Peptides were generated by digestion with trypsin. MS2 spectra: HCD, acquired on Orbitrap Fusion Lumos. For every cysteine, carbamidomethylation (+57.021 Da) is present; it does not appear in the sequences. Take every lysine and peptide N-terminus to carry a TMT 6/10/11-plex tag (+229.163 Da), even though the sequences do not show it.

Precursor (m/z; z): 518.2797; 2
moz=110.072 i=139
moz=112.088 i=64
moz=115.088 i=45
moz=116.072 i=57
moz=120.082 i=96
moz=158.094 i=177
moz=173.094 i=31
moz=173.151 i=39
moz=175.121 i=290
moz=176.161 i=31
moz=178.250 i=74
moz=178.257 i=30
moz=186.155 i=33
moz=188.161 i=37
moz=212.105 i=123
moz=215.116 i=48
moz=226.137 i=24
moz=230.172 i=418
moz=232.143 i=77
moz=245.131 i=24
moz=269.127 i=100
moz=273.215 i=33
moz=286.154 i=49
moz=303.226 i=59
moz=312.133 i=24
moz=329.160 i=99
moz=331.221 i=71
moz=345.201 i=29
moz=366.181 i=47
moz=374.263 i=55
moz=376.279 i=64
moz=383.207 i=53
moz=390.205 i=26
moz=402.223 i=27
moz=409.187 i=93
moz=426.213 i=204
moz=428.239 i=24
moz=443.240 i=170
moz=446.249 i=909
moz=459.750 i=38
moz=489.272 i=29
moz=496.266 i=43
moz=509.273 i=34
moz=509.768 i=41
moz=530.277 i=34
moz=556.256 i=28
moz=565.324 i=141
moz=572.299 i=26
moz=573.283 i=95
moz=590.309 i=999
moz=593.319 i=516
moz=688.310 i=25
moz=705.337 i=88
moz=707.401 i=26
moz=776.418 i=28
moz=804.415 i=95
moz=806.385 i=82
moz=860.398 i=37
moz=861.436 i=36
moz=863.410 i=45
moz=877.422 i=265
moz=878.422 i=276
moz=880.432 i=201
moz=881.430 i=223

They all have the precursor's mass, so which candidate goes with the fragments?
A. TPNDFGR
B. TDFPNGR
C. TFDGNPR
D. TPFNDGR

B = TDFPNGR. Match counts for b and y ions: 6 for A, 10 for B, 6 for C and 6 for D.

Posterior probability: 0.98
Fragment annotation: 112.088 is imm(R-NH3); 120.082 is imm(F); 158.094 is y1-NH3; 175.121 is y1; 212.105 is internal-PN; 215.116 is y2-NH3; 230.172 is intact tag; 232.143 is y2; 245.131 is internal-FP; 269.127 is internal-PNG; 303.226 is a1; 329.160 is y3-NH3; 331.221 is b1; 426.213 is y4-NH3; 428.239 is b2-H2O; 443.240 is y4; 446.249 is b2; 509.273 is precursor-H2O++; 509.768 is precursor-NH3++; 565.324 is a3; 573.283 is y5-NH3; 590.309 is y5; 593.319 is b3; 688.310 is y6-NH3; 705.337 is y6; 776.418 is a5; 804.415 is b5; 861.436 is b6